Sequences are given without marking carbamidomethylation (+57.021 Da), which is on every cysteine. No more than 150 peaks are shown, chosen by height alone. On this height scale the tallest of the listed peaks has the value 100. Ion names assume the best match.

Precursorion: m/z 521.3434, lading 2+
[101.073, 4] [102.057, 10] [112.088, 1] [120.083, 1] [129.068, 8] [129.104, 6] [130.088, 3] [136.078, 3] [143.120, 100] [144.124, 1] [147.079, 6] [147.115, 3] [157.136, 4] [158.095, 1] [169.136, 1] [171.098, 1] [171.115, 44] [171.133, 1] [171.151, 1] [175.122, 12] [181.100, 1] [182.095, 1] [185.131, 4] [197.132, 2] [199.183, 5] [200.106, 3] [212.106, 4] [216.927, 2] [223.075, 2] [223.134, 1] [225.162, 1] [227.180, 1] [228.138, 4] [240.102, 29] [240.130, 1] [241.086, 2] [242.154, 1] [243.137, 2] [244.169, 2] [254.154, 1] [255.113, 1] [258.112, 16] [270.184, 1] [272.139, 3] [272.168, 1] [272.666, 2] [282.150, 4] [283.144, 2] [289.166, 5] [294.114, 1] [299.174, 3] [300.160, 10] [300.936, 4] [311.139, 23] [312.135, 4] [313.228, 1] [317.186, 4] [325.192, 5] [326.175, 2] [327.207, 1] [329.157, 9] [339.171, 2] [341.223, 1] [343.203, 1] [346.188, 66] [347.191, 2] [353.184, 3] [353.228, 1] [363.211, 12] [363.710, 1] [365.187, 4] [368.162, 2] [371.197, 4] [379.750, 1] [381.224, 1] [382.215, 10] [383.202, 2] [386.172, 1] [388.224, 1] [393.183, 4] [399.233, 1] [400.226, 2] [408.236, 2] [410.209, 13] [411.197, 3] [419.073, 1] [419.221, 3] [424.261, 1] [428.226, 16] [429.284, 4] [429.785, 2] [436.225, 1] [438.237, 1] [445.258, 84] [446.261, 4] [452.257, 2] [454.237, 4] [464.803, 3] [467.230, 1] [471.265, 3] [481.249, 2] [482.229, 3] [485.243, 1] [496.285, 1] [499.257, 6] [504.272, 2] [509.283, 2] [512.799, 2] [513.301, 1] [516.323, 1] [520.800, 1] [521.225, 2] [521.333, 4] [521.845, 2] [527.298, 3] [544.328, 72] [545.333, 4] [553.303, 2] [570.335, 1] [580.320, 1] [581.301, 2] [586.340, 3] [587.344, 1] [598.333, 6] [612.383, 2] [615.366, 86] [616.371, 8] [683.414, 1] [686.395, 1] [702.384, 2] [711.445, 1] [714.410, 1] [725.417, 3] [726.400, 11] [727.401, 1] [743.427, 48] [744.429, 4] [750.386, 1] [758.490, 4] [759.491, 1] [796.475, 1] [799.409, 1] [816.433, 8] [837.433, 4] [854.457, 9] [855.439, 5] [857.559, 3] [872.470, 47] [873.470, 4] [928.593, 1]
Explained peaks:
  147.12 y1
  758.49 y7
  379.75 y7^2
  857.56 y8
  429.28 y8^2
  928.59 y9
  464.80 y9^2
  185.13 b2
  341.22 b4
  683.41 b7
  129.10 y1-18
  130.09 y1-17
  438.24 b5-18
  157.14 a2
  313.23 a4
  429.79 y8^2 iso1
  759.49 y7 iso1
Peptide: LAVGDKVIVK
How sure: good
Not ruled out: none
Elemental formula: C48H88N12O13 | Calculated monoisotopic mass: 1040.6594 Da | Error: +12.3 ppm | Bonds covered: 6 of 9
Further peaks fit a co-eluting peptide: GIEQAVVGNR (2+), giving b2 171.12, y1 175.12, y2 289.17, b3 300.16, y3 346.19, y4 445.26, b5 499.26, y5 544.33, b6 598.33, y6 615.37, y7 743.43, y8 872.47

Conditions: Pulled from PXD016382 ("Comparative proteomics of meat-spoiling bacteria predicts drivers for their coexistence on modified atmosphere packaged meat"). The protein sample was treated with trypsin for digestion. These are HCD spectra acquired on Q Exactive HF-X.